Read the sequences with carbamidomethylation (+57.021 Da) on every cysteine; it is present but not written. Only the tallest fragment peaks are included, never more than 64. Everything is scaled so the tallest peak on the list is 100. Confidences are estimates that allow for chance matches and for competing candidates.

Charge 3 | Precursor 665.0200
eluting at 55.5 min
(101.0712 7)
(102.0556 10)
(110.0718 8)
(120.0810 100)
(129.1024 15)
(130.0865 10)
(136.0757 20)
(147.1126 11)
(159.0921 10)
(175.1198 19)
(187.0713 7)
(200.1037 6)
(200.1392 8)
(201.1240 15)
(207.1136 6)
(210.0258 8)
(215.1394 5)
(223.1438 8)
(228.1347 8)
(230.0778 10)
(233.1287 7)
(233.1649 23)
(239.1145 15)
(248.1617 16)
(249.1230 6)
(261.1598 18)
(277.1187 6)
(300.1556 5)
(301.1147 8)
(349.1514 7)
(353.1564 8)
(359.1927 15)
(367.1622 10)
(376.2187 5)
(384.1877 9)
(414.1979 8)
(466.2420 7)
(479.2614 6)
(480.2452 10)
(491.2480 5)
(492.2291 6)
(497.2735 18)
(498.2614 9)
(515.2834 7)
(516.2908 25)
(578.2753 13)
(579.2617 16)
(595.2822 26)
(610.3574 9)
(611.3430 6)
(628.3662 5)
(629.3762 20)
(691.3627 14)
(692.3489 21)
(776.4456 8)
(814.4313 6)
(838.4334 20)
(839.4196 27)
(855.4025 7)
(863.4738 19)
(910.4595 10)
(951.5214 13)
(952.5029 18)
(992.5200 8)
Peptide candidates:
  QATTIIADN[+0.9840]IIFLSDQTK, tentative, 55%
  QATTIIADNIIFLSDQ[+0.9840]TK, speculative, 30%
  QATTIIADNIIFLSDQTK at M+1, speculative, 15%
From protein: Single-stranded DNA-binding protein, mitochondrial (SSBP1, Q04837)
Protein positions: 128-145
Taxon: Homo sapiens
Identified fragments (first sequence):
- a1, 101.0712
- F immonium, 120.0810
- y1-18, 129.1024
- y1-17, 130.0865
- y1, 147.1126
- b2, 200.1037
- y2, 248.1617
- internal IAD, 300.1556
- y3-17, 359.1927
- y3, 376.2187
- b4-18, 384.1877
- y4, 491.2480
- b5-18, 497.2735
- b5-17, 498.2614
- b5, 515.2834
- y5, 578.2753
- b6-18, 610.3574
- b6-17, 611.3430
- b6, 628.3662
- y6, 691.3627
- b8, 814.4313
- y7, 838.4334
- y8, 951.5214

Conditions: The material is from Homo sapiens. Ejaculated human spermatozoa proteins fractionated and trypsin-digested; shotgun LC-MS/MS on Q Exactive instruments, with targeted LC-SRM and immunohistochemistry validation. Recorded for this sample: material: ejaculated spermatozoa. Digestion: trypsin. Fragmentation was carried out by HCD.